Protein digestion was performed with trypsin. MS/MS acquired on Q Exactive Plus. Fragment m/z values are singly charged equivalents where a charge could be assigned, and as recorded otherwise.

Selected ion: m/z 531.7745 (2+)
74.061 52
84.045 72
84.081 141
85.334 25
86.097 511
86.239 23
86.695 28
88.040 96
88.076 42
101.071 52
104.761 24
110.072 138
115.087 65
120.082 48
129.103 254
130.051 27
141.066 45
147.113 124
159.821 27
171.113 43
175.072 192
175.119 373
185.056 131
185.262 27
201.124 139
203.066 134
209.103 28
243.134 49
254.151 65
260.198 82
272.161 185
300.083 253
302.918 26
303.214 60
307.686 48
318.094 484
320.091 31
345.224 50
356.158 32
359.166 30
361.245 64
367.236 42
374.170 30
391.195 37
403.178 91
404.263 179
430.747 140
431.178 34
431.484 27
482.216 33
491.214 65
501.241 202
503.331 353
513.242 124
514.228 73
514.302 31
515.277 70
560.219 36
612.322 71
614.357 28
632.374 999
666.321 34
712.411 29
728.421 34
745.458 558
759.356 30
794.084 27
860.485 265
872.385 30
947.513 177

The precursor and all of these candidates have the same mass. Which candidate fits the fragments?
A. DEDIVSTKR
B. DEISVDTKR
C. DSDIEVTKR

Selected: C, DSDIEVTKR. Matched b and y ions per candidate: 4 for A, 4 for B and 13 for C.

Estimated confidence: very strong
Peaks accounted for:
  74.061 imm(T)
  84.045 imm(E-H2O)
  84.081 imm(K-NH3)
  86.097 imm(L/I)
  88.040 a1
  175.072 a2
  175.119 y1
  185.056 b2-H2O
  201.124 internal VT
  203.066 b2
  243.134 internal IE
  300.083 b3-H2O
  303.214 y2
  307.686 y5-H2O++
  318.094 b3
  404.263 y3
  430.747 y7++
  431.178 b4
  503.331 y4
  560.219 b5
  614.357 y5-H2O
  632.374 y5
  745.458 y6
  860.485 y7
  947.513 y8